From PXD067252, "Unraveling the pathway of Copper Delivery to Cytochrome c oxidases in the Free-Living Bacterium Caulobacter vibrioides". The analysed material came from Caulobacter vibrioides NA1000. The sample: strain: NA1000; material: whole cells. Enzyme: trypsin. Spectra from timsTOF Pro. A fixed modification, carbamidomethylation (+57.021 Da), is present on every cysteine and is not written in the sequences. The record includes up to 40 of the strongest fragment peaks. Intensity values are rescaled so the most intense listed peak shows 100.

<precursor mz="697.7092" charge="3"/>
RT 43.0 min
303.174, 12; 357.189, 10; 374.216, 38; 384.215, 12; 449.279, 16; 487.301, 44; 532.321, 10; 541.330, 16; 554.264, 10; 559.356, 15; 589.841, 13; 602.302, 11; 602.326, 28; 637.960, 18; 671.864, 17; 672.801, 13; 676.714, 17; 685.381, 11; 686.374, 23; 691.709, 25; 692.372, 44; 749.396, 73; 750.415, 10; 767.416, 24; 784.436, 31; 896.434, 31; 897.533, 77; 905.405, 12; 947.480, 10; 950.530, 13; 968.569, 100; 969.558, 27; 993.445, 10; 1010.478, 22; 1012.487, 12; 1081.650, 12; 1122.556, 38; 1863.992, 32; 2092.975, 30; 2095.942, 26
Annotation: 303.174 is y2+ +QR; 374.216 is y3+ +A; 487.301 is y4+ +I; 602.326 is y5+ +D; 749.396 is y6+ +F; 896.434 is y7+ +M[Oxidation]; 1010.478 is y8+ +N; 1863.992 is y16+; 685.381 is b6+; 897.533 is b8+ +VL; 968.569 is b9+ +A; 1081.650 is b10+ +L; 541.330 is b10++; 671.864 is b12++ +NM[Oxidation]; 357.189 is y3-NH3+; 993.445 is y8-NH3+; 767.416 is b7-NH3+; 384.215 is b7-NH3++; 532.321 is b10-H2O++; 589.841 is b11-NH3++; 691.709 is parent-H2O+++
Top candidate: QVGRPFVLALNM[Oxidation]FDIAQR, 99%
Modified residues: oxidation on M12 | Monoisotopic mass: 2090.1095 Da | Precursor mass error: -1.8 ppm | Intensity explained: 62% | Backbone bonds with an ion: 11 of 17 | Protein's organism: Caulobacter vibrioides | Observed mass: 2090.106 Da | Order not shown by the fragments: Q1-V2, G3-F6, V7-L8, Q17-R18